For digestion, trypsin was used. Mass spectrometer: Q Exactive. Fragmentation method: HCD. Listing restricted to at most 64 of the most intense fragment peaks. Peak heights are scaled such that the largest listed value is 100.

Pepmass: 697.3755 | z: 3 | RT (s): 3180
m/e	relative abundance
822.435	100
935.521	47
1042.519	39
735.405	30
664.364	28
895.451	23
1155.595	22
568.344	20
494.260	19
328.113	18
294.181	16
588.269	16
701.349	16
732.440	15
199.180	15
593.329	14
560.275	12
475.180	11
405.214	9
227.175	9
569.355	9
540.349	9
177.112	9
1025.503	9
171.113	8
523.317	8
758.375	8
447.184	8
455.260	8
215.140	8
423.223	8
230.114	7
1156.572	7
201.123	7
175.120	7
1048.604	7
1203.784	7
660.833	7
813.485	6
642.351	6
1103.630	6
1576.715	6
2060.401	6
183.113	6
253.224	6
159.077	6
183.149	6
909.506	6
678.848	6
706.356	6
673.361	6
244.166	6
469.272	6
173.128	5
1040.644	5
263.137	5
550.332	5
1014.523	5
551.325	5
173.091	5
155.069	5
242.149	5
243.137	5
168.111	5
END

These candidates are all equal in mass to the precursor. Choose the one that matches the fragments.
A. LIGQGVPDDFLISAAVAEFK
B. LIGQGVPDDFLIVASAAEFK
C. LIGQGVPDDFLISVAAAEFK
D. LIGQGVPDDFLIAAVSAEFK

A, LIGQGVPDDFLISAAVAEFK.

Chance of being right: 0.99
Peak labels:
ion	m/z
SA internal	159.077
IG internal	171.113
IS-CO internal	173.128
IS-H2O internal	183.113
a2	199.180
IS internal	201.123
b2	227.175
SAA internal	230.114
AAV internal	242.149
y2	294.181
PDD internal	328.113
y3-H2O	405.214
y3	423.223
b5	469.272
PDDF internal	475.180
y4	494.260
a6	540.349
b6-H2O	550.332
b6	568.344
PDDFL internal	588.269
y5	593.329
y6	664.364
PDDFLI internal	701.349
y7	735.405
y8	822.435
b9	895.451
y9	935.521
a10	1014.523
b10	1042.519
y10	1048.604
b11	1155.595